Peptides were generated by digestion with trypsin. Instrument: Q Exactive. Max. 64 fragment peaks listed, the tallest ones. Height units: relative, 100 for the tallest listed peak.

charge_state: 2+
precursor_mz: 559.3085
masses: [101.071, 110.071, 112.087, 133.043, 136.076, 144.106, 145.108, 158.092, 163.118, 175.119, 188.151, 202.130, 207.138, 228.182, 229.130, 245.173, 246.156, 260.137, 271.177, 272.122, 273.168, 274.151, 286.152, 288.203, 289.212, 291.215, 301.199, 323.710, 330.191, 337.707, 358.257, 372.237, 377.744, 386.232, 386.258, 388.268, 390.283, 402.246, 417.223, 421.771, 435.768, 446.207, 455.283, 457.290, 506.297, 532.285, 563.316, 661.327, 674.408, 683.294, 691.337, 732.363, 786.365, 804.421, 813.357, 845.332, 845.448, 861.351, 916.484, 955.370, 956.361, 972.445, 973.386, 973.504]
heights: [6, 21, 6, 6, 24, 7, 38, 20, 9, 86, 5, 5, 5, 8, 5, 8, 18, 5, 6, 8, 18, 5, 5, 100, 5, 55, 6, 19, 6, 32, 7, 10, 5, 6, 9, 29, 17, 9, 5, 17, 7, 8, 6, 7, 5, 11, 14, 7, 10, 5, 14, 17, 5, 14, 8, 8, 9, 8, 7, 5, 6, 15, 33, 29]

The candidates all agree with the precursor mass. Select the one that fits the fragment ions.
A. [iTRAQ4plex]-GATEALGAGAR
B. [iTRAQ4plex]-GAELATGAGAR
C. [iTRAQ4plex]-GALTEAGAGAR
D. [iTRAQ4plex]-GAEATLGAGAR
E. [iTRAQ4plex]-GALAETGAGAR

[iTRAQ4plex]-GALAETGAGAR, choice E. Matched ions (b and y): 6 for A, 7 for B, 8 for C, 6 for D and 10 for E.

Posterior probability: 99%
Identified fragments: imm. R-NH3 = 112.087 | cleaved tag = 145.108 | y1-NH3 = 158.092 | y1 = 175.119 | b1 = 202.130 | y2-NH3 = 229.130 | a2 = 245.173 | y2 = 246.156 | b2 = 273.168 | y3-NH3 = 286.152 | a3 = 358.257 | b4 = 457.290 | y6 = 532.285 | y7 = 661.327 | y8 = 732.363 | y9 = 845.448 | y10 = 916.484